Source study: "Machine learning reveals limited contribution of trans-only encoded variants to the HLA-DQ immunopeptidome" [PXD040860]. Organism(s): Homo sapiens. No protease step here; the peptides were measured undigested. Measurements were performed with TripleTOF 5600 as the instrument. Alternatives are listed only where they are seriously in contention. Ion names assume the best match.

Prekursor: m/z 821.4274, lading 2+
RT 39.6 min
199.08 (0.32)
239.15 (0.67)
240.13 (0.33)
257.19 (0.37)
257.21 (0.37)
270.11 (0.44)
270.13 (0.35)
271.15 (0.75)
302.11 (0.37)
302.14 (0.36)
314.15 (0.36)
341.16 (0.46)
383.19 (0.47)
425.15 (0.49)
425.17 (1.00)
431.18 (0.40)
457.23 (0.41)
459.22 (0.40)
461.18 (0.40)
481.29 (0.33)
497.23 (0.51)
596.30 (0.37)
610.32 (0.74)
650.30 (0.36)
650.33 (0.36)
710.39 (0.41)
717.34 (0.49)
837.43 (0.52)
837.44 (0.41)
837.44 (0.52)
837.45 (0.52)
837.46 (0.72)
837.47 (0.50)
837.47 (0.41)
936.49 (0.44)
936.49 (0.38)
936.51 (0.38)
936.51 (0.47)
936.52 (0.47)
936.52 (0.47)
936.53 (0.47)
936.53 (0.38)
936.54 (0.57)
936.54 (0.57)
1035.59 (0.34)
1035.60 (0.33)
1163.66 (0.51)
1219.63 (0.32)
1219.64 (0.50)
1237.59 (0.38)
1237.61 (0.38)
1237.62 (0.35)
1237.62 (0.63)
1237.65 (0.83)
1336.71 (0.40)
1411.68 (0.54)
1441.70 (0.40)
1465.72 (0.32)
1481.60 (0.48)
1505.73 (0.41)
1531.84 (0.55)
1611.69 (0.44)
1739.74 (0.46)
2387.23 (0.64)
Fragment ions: 270.11 [b3]; 383.19 [b4]; 497.23 [b5]; 610.32 [b6]; 837.44 [b9]; 936.52 [b10]; 1237.65 [b13]; 650.30 [b7-NH3]; 1219.63 [b13-H2O]
Candidates, best first:
1. PDGLNLGAVVSDVETGV | medium
2. VPDGLNLGAVVSDVETG | very low
More than one sequence is compatible with the scan.
Measured neutral mass: 1640.840 Da